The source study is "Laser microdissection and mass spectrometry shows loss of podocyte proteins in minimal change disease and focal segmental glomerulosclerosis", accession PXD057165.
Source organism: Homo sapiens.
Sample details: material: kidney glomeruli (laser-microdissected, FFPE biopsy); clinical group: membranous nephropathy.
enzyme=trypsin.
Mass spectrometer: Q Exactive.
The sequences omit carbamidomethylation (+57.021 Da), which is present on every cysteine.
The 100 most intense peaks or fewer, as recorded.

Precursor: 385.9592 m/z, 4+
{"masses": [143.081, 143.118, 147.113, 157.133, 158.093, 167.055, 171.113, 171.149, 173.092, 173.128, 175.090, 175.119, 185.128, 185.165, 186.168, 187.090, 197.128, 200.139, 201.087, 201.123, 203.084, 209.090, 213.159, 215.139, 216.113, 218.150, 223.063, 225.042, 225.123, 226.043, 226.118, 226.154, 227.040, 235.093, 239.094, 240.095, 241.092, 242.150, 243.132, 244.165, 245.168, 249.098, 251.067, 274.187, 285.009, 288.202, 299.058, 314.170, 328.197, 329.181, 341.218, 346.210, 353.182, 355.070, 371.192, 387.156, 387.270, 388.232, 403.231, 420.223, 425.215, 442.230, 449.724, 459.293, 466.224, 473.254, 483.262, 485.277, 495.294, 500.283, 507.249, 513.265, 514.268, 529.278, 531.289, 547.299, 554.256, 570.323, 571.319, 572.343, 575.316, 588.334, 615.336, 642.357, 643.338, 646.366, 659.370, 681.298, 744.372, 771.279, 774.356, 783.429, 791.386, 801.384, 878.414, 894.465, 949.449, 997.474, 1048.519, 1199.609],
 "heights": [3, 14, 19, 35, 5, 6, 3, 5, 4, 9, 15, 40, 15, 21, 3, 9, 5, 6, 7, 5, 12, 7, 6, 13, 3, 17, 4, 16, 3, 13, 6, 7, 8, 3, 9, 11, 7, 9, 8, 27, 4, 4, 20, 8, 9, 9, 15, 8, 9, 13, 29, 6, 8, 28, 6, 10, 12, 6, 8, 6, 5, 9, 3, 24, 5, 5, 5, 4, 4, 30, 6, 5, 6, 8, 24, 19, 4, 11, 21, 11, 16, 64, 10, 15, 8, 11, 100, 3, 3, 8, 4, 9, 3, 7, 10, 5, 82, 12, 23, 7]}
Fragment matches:
341.22  y3
244.17  y2
147.11  y1
1199.61  y10
226.15  y2-H2O
420.22  y7-NH3++
554.26  b5-H2O
485.28  y8++
245.17  y2 iso1
171.11  y3++
Likeliest peptide: VNKDDIQK[Methyl]MNPPK
Probability correct: 30%
Close rivals: something else, 70%
Measured neutral mass: 1539.808 Da